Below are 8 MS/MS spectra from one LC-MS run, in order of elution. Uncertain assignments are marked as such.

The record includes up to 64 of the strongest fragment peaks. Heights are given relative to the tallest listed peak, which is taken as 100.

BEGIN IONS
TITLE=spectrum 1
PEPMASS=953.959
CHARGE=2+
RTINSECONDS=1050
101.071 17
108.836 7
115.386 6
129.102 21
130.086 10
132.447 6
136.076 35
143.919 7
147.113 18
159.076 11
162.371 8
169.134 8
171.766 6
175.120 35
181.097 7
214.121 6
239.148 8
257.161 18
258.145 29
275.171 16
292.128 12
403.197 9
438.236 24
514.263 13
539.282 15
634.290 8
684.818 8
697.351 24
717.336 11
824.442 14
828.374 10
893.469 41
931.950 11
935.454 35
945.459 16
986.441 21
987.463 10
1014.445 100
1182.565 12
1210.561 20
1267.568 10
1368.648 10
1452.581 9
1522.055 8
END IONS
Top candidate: LREDENAE[+57.0215]PVGTTYQK
How sure: likely
Precursor neutral mass: 1905.903 Da
What each peak is:
- y1, 147.11
- y2, 275.17
- y3, 438.24
- y4, 539.28
- y6, 697.35
- y8, 893.47
- b4, 514.26
- b7, 828.37
- b8, 1014.45
- b10, 1210.56
- b11, 1267.57
- b11(2+), 634.29
- b12, 1368.65
- b12(2+), 684.82
- y1-H2O, 129.10
- y1-NH3, 130.09
- y2-H2O, 257.16
- y2-NH3, 258.15
- a10, 1182.57
- p-NH3(2+), 945.46
- int GT, 159.08
- int YQ, 292.13
- imm(Q), 101.07
- imm(Y), 136.08

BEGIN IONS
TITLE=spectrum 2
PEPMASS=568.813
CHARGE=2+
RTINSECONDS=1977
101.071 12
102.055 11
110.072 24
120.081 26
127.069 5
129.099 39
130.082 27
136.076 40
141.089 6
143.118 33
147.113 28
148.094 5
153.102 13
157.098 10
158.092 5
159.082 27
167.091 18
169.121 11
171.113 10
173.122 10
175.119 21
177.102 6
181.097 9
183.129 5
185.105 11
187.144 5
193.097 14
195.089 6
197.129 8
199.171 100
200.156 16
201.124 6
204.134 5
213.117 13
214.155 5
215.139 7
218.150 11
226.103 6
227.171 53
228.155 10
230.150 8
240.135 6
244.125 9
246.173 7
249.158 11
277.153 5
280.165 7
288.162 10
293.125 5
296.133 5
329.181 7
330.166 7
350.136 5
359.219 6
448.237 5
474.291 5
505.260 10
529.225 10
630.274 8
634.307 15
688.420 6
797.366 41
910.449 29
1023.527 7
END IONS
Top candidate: LLIYE[+57.0215]TEAK
How sure: possible
Lower-ranked matches: LLIYETE[+57.0215]AK [unlikely]
Precursor neutral mass: 1135.611 Da
What each peak is (top candidate):
- y1, 147.11
- y2, 218.15
- y4, 448.24
- y5, 634.31
- y6, 797.37
- y7, 910.45
- y8, 1023.53
- b2, 227.17
- y2-NH3, 201.12
- y3-H2O, 329.18
- y3-NH3, 330.17
- imm(E), 102.06
- imm(Y), 136.08

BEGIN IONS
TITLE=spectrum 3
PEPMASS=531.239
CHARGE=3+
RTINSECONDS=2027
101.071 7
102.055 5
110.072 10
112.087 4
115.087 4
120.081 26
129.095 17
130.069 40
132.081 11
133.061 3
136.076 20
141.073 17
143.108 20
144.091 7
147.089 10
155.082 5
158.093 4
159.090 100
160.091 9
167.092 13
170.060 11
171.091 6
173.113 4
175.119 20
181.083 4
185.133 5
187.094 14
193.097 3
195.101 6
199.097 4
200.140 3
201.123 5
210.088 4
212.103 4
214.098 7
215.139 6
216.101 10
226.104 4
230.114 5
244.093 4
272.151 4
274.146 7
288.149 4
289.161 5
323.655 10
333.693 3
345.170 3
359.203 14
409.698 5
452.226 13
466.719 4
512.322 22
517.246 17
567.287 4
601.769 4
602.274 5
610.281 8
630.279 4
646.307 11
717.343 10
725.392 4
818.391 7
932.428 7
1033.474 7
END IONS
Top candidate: ADWWTNTAH[+57.0215]YNR
How sure: probable
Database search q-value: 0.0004
Precursor neutral mass: 1590.695 Da
What each peak is:
- y1, 175.12
- y2, 289.16
- y3, 452.23
- y4, 646.31
- y4(2+), 323.66
- y5, 717.34
- y6, 818.39
- y6(2+), 409.70
- y7, 932.43
- y7(2+), 466.72
- y8, 1033.47
- y8(2+), 517.25
- y9(2+), 610.28
- y1-NH3, 158.09
- y9-NH3(2+), 601.77
- imm(H), 110.07
- imm(R-NH3), 112.09
- imm(Y), 136.08
- imm(W), 159.09
- y9-NH3(2+) 13C, 602.27

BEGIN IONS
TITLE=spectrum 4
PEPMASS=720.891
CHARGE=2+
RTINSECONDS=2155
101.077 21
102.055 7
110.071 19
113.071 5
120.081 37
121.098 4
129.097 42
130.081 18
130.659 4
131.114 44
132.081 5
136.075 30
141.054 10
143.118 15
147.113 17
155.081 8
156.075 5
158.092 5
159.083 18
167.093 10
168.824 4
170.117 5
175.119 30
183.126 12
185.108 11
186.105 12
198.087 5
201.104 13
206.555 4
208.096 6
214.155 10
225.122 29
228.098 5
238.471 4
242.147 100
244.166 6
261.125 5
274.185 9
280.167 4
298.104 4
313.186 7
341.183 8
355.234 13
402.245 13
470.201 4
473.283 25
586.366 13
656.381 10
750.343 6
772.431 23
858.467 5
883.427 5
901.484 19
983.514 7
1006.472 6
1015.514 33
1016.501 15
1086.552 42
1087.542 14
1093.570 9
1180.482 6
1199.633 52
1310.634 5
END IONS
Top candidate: LQLANEE[+57.0215]IAQVR
How sure: likely
Precursor neutral mass: 1439.767 Da
What each peak is:
- y1, 175.12
- y2, 274.19
- y3, 402.25
- y4, 473.28
- y5, 586.37
- y6, 772.43
- y8, 1015.51
- y9, 1086.55
- y10, 1199.63
- b2, 242.15
- b3, 355.23
- y1-NH3, 158.09
- b2-NH3, 225.12
- a2, 214.16
- int QLA, 313.19
- imm(E), 102.06

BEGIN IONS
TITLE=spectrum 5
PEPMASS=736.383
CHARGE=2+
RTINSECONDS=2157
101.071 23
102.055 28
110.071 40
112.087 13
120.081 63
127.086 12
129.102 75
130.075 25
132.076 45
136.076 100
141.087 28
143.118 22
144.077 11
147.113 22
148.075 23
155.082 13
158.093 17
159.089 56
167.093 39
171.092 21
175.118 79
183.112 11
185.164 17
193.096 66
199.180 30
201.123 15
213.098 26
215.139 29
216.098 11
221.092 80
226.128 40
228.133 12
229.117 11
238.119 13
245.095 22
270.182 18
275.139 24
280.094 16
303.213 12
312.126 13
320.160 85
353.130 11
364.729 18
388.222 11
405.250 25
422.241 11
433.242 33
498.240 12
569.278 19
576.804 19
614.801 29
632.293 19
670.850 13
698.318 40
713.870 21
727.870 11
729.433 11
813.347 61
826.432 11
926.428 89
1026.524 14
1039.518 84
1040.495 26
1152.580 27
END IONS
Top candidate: YGVIILDEAH[+57.0215]ER
How sure: possible
Lower-ranked matches: YGVIILDEAHE[+57.0215]R [unlikely]
Precursor neutral mass: 1470.751 Da
What each peak is (top candidate):
- y1, 175.12
- y3, 498.24
- y4, 569.28
- y5, 698.32
- y6, 813.35
- y7, 926.43
- y8, 1039.52
- y9(2+), 576.80
- b2, 221.09
- b3, 320.16
- b4, 433.24
- y1-NH3, 158.09
- a2, 193.10
- a4, 405.25
- p-NH3(2+), 727.87
- int LD-CO, 201.12
- int LD, 229.12
- int GVI, 270.18
- imm(E), 102.06
- imm(H), 110.07
- imm(R-NH3), 112.09
- imm(Y), 136.08

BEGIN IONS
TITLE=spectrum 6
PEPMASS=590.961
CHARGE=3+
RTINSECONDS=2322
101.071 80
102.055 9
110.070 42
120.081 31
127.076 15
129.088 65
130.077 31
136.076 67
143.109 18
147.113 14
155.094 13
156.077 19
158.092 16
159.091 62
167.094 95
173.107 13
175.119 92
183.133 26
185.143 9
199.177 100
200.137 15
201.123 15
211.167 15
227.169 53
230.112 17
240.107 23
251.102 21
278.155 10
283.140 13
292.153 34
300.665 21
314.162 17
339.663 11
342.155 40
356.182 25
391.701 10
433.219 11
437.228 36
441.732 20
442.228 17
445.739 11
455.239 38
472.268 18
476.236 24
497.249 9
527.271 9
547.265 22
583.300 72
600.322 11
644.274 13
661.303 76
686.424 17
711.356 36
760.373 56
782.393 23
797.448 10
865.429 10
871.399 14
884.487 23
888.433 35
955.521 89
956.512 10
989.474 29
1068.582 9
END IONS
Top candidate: [+57.0215]-HFLQQATQVNAWDR
How sure: possible
Lower-ranked matches: H[+57.0215]FLQQATQVNAWDR [unlikely]
Precursor neutral mass: 1769.861 Da
What each peak is (top candidate):
- y1, 175.12
- y4, 547.27
- y5, 661.30
- y6, 760.37
- y7, 888.43
- y8, 989.47
- b2, 342.16
- b3, 455.24
- b4, 583.30
- b4(2+), 292.15
- b5, 711.36
- b5(2+), 356.18
- b6, 782.39
- b6(2+), 391.70
- b7(2+), 442.23
- y1-NH3, 158.09
- y5-NH3, 644.27
- y7-NH3, 871.40
- b3-H2O, 437.23
- b7-H2O, 865.43
- b7-H2O(2+), 433.22
- b8-H2O(2+), 497.25
- a1, 167.09
- a2, 314.16
- int TQ, 230.11
- imm(Q), 101.07
- imm(H), 110.07
- imm(F), 120.08
- imm(W), 159.09

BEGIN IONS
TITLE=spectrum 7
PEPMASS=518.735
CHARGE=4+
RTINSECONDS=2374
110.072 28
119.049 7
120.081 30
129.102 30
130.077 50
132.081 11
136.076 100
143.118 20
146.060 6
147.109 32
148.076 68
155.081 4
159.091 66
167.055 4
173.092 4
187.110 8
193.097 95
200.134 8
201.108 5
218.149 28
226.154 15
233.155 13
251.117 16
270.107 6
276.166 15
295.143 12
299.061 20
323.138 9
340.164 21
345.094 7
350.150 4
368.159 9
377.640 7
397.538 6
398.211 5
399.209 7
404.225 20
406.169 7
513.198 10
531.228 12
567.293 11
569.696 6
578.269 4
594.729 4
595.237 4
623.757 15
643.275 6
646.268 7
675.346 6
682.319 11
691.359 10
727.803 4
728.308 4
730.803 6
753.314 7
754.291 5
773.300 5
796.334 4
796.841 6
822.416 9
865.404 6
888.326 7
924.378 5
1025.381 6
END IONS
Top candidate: [+57.0215]-YFLHDDRDDGVDYWAK
How sure: likely
Precursor neutral mass: 2070.911 Da
What each peak is:
- y2, 218.15
- y3, 404.23
- y4, 567.29
- y5, 682.32
- y12(2+), 727.80
- y13(2+), 796.33
- y13(3+), 531.23
- b2, 368.16
- b10(2+), 646.27
- b12(2+), 753.31
- y1-H2O, 129.10
- b2-H2O, 350.15
- a1, 193.10
- a2, 340.16
- imm(H), 110.07
- imm(F), 120.08
- imm(Y), 136.08
- imm(W), 159.09
- y12(2+) 13C, 728.31
- y13(2+) 13C, 796.84

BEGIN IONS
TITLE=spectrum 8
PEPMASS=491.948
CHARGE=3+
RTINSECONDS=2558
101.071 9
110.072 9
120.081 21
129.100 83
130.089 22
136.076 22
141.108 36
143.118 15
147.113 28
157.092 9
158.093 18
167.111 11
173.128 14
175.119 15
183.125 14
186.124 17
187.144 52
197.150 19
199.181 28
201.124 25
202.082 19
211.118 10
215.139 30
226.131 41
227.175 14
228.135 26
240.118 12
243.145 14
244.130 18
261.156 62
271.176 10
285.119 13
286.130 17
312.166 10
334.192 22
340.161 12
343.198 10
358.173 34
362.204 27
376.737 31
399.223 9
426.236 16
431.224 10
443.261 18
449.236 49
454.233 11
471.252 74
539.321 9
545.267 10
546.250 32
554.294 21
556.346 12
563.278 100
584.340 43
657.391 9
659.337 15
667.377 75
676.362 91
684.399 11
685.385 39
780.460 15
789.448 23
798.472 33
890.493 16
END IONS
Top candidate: [+57.0215]-KGDILTLLNSTNK
How sure: probable
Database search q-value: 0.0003
Precursor neutral mass: 1472.822 Da
What each peak is:
- y1, 147.11
- y2, 261.16
- y3, 362.20
- y4, 449.24
- y5, 563.28
- y6, 676.36
- y7, 789.45
- y8, 890.49
- b1, 186.12
- b2, 243.15
- b3, 358.17
- b4, 471.25
- b5, 584.34
- b6, 685.39
- b6(2+), 343.20
- b7, 798.47
- y2-NH3, 244.13
- y4-H2O, 431.22
- y5-H2O, 545.27
- y5-NH3, 546.25
- y6-NH3, 659.34
- b3-H2O, 340.16
- b4-NH3, 454.23
- b6-H2O, 667.38
- b6-H2O(2+), 334.19
- b7-H2O, 780.46
- a4, 443.26
- a5, 556.35
- a6, 657.39
- int LT-CO, 187.14
- int IL-CO, 199.18
- int NS, 202.08
- int LT, 215.14
- int IL, 227.18
- int LN, 228.14
- int GDIL, 399.22

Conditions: This sample is of Homo sapiens origin. Recorded for this sample: strain: U2OS; material: cells; genotype: stable expression of 3xFlag-tagged C3orf33; treatment: anti-Flag affinity purification; medium: DMEM high glucose with 10% FBS; extract: anti-Flag bead eluate (3xFlag peptide competition). The protease used was trypsin. Instrument for these spectra: Q Exactive.